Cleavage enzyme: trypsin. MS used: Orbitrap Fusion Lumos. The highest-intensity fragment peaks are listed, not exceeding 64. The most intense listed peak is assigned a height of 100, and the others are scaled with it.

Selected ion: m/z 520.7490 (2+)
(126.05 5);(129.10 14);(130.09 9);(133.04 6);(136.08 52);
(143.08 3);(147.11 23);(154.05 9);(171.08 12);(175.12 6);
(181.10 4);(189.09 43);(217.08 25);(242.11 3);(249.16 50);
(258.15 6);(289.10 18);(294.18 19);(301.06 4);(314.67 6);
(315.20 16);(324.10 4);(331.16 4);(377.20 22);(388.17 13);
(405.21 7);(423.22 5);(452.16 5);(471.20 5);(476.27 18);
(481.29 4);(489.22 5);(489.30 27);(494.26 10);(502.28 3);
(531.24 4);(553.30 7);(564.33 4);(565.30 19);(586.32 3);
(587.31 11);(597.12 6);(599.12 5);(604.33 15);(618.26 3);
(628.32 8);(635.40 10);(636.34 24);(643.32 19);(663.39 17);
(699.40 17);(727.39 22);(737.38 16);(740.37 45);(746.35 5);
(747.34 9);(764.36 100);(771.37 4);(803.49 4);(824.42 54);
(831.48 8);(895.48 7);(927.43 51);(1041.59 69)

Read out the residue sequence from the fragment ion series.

Precursor: m/z 520.7490; charge: 2+; neutral mass: 1039.483 Da.

y fragments, read from the C-terminus, starting with one water and one proton (19.018):
y1 147.11: +128.09 = K
y2 294.18: +147.07 = F
y3 423.22: +129.04 = E
y4 494.26: +71.04 = A
y5 565.30: +71.04 = A
y6 636.34: +71.04 = A
y7 737.38: +101.04 = T
y8 824.42: +87.04 = S
Between the last y ion and the whole peptide (MH+): 216.07 = a gap consistent with D + T, or E + S

From these steps alone: <216.07>STAAAEFK.

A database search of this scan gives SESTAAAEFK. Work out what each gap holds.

- SE: calculated 216.075, observed 216.07
Total: 1039.482 Da calculated, 1039.483 Da from the precursor.

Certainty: 99%
Marked peaks: 147.11 y1, 294.18 y2, 423.22 y3, 494.26 y4, 565.30 y5, 636.34 y6, 737.38 y7, 824.42 y8, 217.08 b2, 129.10 y1-H2O, 130.09 y1-NH3, 405.21 y3-H2O, 189.09 a2, 331.16 internal STAA
Likely interfering peptide: LYC(+57.02)QVTEK (2+, m/z 520.76): 377.20 y3, 476.27 y4, 604.33 y5, 764.36 y6, 927.43 y7